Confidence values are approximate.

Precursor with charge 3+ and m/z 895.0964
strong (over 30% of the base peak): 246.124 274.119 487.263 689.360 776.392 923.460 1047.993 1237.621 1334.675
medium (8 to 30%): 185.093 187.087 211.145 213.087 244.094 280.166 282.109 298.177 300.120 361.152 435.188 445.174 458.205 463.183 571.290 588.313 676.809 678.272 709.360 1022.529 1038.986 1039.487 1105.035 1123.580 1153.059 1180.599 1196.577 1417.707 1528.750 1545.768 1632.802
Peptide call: SWSPLPDSYSQTPGGTVFSTTPGGTR (confidence 99%)
Mods: none | Monoisotopic mass: 2682.2562 Da | Error: +4.2 ppm | Matched intensity: 88% | Cleavages seen: 14 of 25 | Protein: Eukaryotic translation initiation factor 4E-binding protein 3 (eif4ebp3, Q5U3D2) | Position in protein: 21-46 | Order not fixed by the main ion series: S1-W2, P6-T12, P22-R26
Fragment annotation: SP internal = 185.093; PL internal = 211.145; PD internal = 213.087; a2 = 246.124; b2 = 274.119; SPL-H2O internal = 280.166; PDS-H2O internal = 282.109; SPL internal = 298.177; PDS internal = 300.120; b3 = 361.152; b4 = 458.205; PDSY internal = 463.183; y5 = 487.263; b5 = 571.290; y6 = 588.313; PDSYSQ internal = 678.272; y7 = 689.360; y15-H2O(2+) = 709.360; y8 = 776.392; y9 = 923.460; y10 = 1022.529; y21-H2O(2+) = 1047.993; y22-NH3(2+) = 1105.035; y11 = 1123.580; y23-H2O(2+) = 1153.059; y12 = 1180.599; y24-H2O(2+) = 1196.577; y13 = 1237.621; y14 = 1334.675; y15-H2O = 1417.707; y16-H2O = 1545.768; y17-H2O = 1632.802

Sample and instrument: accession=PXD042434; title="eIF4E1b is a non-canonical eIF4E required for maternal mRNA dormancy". Biological source: Danio rerio. Proteins were digested with trypsin. Peptides were fragmented with HCD.